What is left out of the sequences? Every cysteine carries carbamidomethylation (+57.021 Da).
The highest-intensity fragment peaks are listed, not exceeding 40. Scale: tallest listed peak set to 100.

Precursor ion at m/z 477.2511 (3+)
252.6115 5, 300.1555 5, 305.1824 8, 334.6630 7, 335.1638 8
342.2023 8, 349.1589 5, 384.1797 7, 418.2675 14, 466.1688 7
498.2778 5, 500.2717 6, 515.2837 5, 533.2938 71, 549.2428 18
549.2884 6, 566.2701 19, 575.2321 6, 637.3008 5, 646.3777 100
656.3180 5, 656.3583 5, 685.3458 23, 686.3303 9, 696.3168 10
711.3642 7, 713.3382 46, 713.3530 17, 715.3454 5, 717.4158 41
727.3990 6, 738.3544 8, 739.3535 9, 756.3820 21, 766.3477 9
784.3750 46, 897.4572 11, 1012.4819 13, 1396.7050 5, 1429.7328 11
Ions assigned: 305.1824 y3, 418.2675 y4, 533.2938 y5, 646.3777 y6, 717.4158 y7, 566.2701 b5, 713.3382 b6, 784.3750 b7, 897.4572 b8, 1012.4819 b9, 515.2837 y5-H2O, 549.2428 b5-NH3, 696.3168 b6-NH3, 384.1797 b7-NH3^2+, 685.3458 a6, 756.3820 a7, 300.1555 internal ALD, 342.2023 internal LDL
First choice: KEHGNFALDLASK - 0.99
Elemental formula: C63H100N18O20
Monoisotopic mass: 1428.7361 Da
Explained intensity: 75%
Backbone bonds with an ion: 6 of 12
Measured neutral mass: 1428.731 Da
Order not shown by the fragments: K1-N5, A11-K13

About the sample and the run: The origin of the sample is Adineta vaga. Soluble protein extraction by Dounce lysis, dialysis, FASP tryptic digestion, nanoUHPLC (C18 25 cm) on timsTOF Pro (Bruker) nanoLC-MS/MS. Recorded for this sample: material: whole animal soluble protein extract. Proteolytic enzyme: trypsin. Acquisition was done on timsTOF Pro.